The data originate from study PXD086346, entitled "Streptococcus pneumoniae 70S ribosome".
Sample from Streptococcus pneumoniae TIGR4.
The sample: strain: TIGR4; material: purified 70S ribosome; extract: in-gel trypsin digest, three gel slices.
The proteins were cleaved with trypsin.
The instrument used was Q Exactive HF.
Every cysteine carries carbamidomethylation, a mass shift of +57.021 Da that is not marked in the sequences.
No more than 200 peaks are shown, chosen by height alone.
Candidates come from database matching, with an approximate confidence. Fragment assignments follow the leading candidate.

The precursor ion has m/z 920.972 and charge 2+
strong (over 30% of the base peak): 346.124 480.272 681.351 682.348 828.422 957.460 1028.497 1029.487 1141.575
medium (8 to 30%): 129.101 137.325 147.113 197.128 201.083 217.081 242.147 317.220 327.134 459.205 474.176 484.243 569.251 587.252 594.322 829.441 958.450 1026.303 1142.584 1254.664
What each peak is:
y1: 147.113
y3: 317.220
y4: 480.272
y5: 594.322
y6: 681.351
y7: 828.422
y8: 957.460
y9: 1028.497
y10: 1141.575
y11: 1254.664
b3: 242.147
b6: 587.252
y1-H2O: 129.101
b6-H2O: 569.251
int(SE): 217.081
int(SEE): 346.124
int(ISEE): 459.205
y10 isotope: 1142.584
Match: GAISEELLAEFSNYGIK
Confidence in the match: 99%
Modified residues: none | Molecular formula: C83H129N19O28 | Calculated monoisotopic mass: 1839.9254 Da | Explained intensity: 74% | From protein: 3-oxoacyl-[acyl-carrier-protein] reductase (fabG, A0A0H2UNR2) | Position in protein: 38-54